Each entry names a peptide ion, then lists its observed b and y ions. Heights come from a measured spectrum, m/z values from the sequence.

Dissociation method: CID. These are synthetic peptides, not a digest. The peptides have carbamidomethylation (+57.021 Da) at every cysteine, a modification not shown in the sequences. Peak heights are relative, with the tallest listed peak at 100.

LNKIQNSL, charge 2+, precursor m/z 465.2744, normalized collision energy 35
mz = 219.134; rel = 30; label = y2+ | mz = 228.134; rel = 51; label = b2+
mz = 299.190; rel = 2; label = b5++ | mz = 333.177; rel = 57; label = y3+
mz = 351.711; rel = 1; label = y6++ | mz = 356.229; rel = 39; label = b3+
mz = 399.727; rel = 87; label = b7++ | mz = 408.732; rel = 22; label = y7++
mz = 469.313; rel = 7; label = b4+ | mz = 574.320; rel = 60; label = y5+
mz = 597.372; rel = 88; label = b5+ | mz = 702.414; rel = 100; label = y6+
mz = 711.415; rel = 30; label = b6+ | mz = 798.447; rel = 19; label = b7+
mz = 816.457; rel = 41; label = y7+

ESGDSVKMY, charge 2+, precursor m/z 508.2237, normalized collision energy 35
mz = 182.081; rel = 80; label = y1+ | mz = 217.082; rel = 3; label = b2+
mz = 313.122; rel = 53; label = y2+ | mz = 314.162; rel = 7; label = y5++
mz = 389.130; rel = 5; label = b4+ | mz = 400.186; rel = 8; label = y7++
mz = 417.687; rel = 37; label = b8++ | mz = 441.217; rel = 100; label = y3+
mz = 443.702; rel = 5; label = y8++ | mz = 476.162; rel = 5; label = b5+
mz = 540.285; rel = 37; label = y4+ | mz = 575.231; rel = 8; label = b6+
mz = 627.317; rel = 35; label = y5+ | mz = 703.326; rel = 12; label = b7+
mz = 742.344; rel = 3; label = y6+ | mz = 799.365; rel = 20; label = y7+
mz = 834.366; rel = 33; label = b8+ | mz = 886.398; rel = 23; label = y8+

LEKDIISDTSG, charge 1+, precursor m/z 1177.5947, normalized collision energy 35
mz = 371.229; rel = 2; label = b3+ | mz = 466.178; rel = 3; label = y5+
mz = 486.256; rel = 15; label = b4+ | mz = 579.262; rel = 4; label = y6+
mz = 599.340; rel = 42; label = b5+ | mz = 692.346; rel = 6; label = y7+
mz = 712.424; rel = 93; label = b6+ | mz = 799.456; rel = 34; label = b7+
mz = 807.373; rel = 2; label = y8+ | mz = 914.483; rel = 100; label = b8+
mz = 935.468; rel = 46; label = y9+ | mz = 1015.531; rel = 95; label = b9+
mz = 1064.511; rel = 3; label = y10+ | mz = 1102.563; rel = 100; label = b10+

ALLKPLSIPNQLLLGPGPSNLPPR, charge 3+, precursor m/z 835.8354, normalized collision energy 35
mz = 298.213; rel = 2; label = b3+ | mz = 342.195; rel = 2; label = y6++
mz = 369.224; rel = 28; label = y3+ | mz = 390.722; rel = 2; label = y7++
mz = 426.307; rel = 3; label = b4+ | mz = 467.759; rel = 22; label = y9++
mz = 482.309; rel = 4; label = y4+ | mz = 496.270; rel = 10; label = y10++
mz = 523.360; rel = 1; label = b5+ | mz = 524.332; rel = 2; label = b10++
mz = 552.812; rel = 6; label = y11++ | mz = 588.361; rel = 4; label = b11++
mz = 596.352; rel = 3; label = y5+ | mz = 609.354; rel = 11; label = y12++
mz = 636.444; rel = 7; label = b6+ | mz = 644.903; rel = 9; label = b12++
mz = 665.896; rel = 10; label = y13++ | mz = 683.383; rel = 1; label = y6+
mz = 701.445; rel = 16; label = b13++ | mz = 723.476; rel = 4; label = b7+
mz = 729.925; rel = 7; label = y14++ | mz = 757.987; rel = 26; label = b14++
mz = 780.436; rel = 14; label = y7+ | mz = 786.498; rel = 29; label = b15++
mz = 837.458; rel = 1; label = y8+ | mz = 863.535; rel = 15; label = b17++
mz = 892.015; rel = 3; label = y17++ | mz = 912.061; rel = 2; label = b18++
mz = 933.613; rel = 3; label = b9+ | mz = 934.510; rel = 55; label = y9+
mz = 935.531; rel = 30; label = y18++ | mz = 955.577; rel = 7; label = b19++
mz = 991.532; rel = 67; label = y10+ | mz = 992.073; rel = 27; label = y19++
mz = 1012.599; rel = 6; label = b20++ | mz = 1040.599; rel = 3; label = y20++
mz = 1047.656; rel = 3; label = b10+ | mz = 1069.141; rel = 100; label = b21++
mz = 1104.616; rel = 19; label = y11+ | mz = 1117.667; rel = 5; label = b22++
mz = 1161.189; rel = 3; label = y22++ | mz = 1166.194; rel = 2; label = b23++
mz = 1175.715; rel = 2; label = b11+ | mz = 1217.700; rel = 7; label = y12+
mz = 1288.799; rel = 2; label = b12+ | mz = 1330.784; rel = 3; label = y13+
mz = 1401.883; rel = 3; label = b13+ | mz = 1458.843; rel = 1; label = y14+
mz = 1514.967; rel = 6; label = b14+ | mz = 1571.988; rel = 10; label = b15+
mz = 1572.886; rel = 5; label = y15+

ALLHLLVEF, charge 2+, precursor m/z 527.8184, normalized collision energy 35
mz = 166.086; rel = 26; label = y1+ | mz = 185.128; rel = 2; label = b2+
mz = 295.129; rel = 21; label = y2+ | mz = 298.213; rel = 2; label = b3+
mz = 331.223; rel = 2; label = b6++ | mz = 379.216; rel = 3; label = y6++
mz = 380.758; rel = 5; label = b7++ | mz = 394.197; rel = 20; label = y3+
mz = 435.271; rel = 6; label = b4+ | mz = 445.279; rel = 45; label = b8++
mz = 492.300; rel = 74; label = y8++ | mz = 507.281; rel = 10; label = y4+
mz = 548.355; rel = 1; label = b5+ | mz = 620.365; rel = 2; label = y5+
mz = 661.440; rel = 39; label = b6+ | mz = 757.424; rel = 1; label = y6+
mz = 760.508; rel = 100; label = b7+ | mz = 870.508; rel = 5; label = y7+
mz = 889.551; rel = 98; label = b8+

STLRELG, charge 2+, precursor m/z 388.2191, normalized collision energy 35
mz = 189.123; rel = 37; label = y2+ | mz = 294.179; rel = 3; label = y5++
mz = 302.171; rel = 1; label = b3+ | mz = 318.166; rel = 2; label = y3+
mz = 344.703; rel = 5; label = y6++ | mz = 350.703; rel = 74; label = b6++
mz = 458.272; rel = 6; label = b4+ | mz = 474.267; rel = 20; label = y4+
mz = 587.351; rel = 100; label = y5+ | mz = 688.399; rel = 1; label = y6+
mz = 700.399; rel = 7; label = b6+

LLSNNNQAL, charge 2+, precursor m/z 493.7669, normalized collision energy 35
mz = 203.139; rel = 12; label = y2+ | mz = 227.175; rel = 2; label = b2+
mz = 314.207; rel = 6; label = b3+ | mz = 331.198; rel = 5; label = y3+
mz = 428.250; rel = 100; label = b4+ | mz = 445.241; rel = 15; label = y4+
mz = 542.293; rel = 13; label = b5+ | mz = 559.283; rel = 2; label = y5+
mz = 656.336; rel = 7; label = b6+ | mz = 673.326; rel = 5; label = y6+
mz = 760.358; rel = 2; label = y7+ | mz = 784.395; rel = 27; label = b7+
mz = 855.432; rel = 38; label = b8+

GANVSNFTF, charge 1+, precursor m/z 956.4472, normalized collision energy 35
mz = 342.177; rel = 5; label = b4+ | mz = 414.202; rel = 3; label = y3+
mz = 429.209; rel = 4; label = b5+ | mz = 528.245; rel = 5; label = y4+
mz = 543.252; rel = 11; label = b6+ | mz = 615.277; rel = 18; label = y5+
mz = 690.321; rel = 82; label = b7+ | mz = 714.346; rel = 8; label = y6+
mz = 791.368; rel = 100; label = b8+ | mz = 828.389; rel = 15; label = y7+

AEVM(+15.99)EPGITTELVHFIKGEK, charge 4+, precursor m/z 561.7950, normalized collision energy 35
mz = 201.087; rel = 6; label = b2+ | mz = 300.155; rel = 2; label = b3+
mz = 429.745; rel = 1; label = y7++ | mz = 434.247; rel = 2; label = y11+++
mz = 447.191; rel = 4; label = b4+ | mz = 467.929; rel = 18; label = y12+++
mz = 479.279; rel = 3; label = y8++ | mz = 505.624; rel = 4; label = y13+++
mz = 524.631; rel = 2; label = y14+++ | mz = 535.821; rel = 7; label = y9++
mz = 576.233; rel = 3; label = b5+ | mz = 600.343; rel = 11; label = y10++
mz = 649.008; rel = 37; label = y17+++ | mz = 650.867; rel = 20; label = y11++
mz = 673.286; rel = 4; label = b6+ | mz = 682.031; rel = 100; label = y18+++
mz = 700.022; rel = 3; label = b19+++ | mz = 701.390; rel = 54; label = y12++
mz = 721.424; rel = 2; label = y6+ | mz = 730.308; rel = 13; label = b7+
mz = 757.932; rel = 4; label = y13++ | mz = 762.374; rel = 1; label = b14++
mz = 786.443; rel = 6; label = y14++ | mz = 834.970; rel = 12; label = y15++
mz = 835.908; rel = 3; label = b15++ | mz = 843.392; rel = 6; label = b8+
mz = 899.491; rel = 7; label = y16++

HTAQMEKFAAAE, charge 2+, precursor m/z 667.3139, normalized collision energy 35
mz = 219.098; rel = 4; label = y2+ | mz = 239.114; rel = 8; label = b2+
mz = 290.135; rel = 3; label = y3+ | mz = 310.151; rel = 2; label = b3+
mz = 361.172; rel = 5; label = y4+ | mz = 383.193; rel = 2; label = y7++
mz = 413.697; rel = 2; label = b7++ | mz = 438.210; rel = 6; label = b4+
mz = 487.232; rel = 12; label = b8++ | mz = 508.240; rel = 8; label = y5+
mz = 522.750; rel = 9; label = b9++ | mz = 548.261; rel = 5; label = y10++
mz = 558.269; rel = 17; label = b10++ | mz = 569.250; rel = 14; label = b5+
mz = 593.787; rel = 100; label = b11++ | mz = 598.784; rel = 5; label = y11++
mz = 636.335; rel = 34; label = y6+ | mz = 698.293; rel = 24; label = b6+
mz = 765.378; rel = 5; label = y7+ | mz = 826.388; rel = 8; label = b7+
mz = 896.418; rel = 8; label = y8+ | mz = 973.456; rel = 4; label = b8+
mz = 1024.477; rel = 5; label = y9+ | mz = 1044.493; rel = 9; label = b9+
mz = 1095.514; rel = 19; label = y10+ | mz = 1115.530; rel = 6; label = b10+
mz = 1186.567; rel = 6; label = b11+ | mz = 1196.562; rel = 8; label = y11+

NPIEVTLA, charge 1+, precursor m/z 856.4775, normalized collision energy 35
mz = 325.187; rel = 4; label = b3+ | mz = 454.230; rel = 17; label = b4+
mz = 532.298; rel = 2; label = y5+ | mz = 553.298; rel = 45; label = b5+
mz = 654.346; rel = 43; label = b6+ | mz = 742.435; rel = 6; label = y7+
mz = 767.430; rel = 100; label = b7+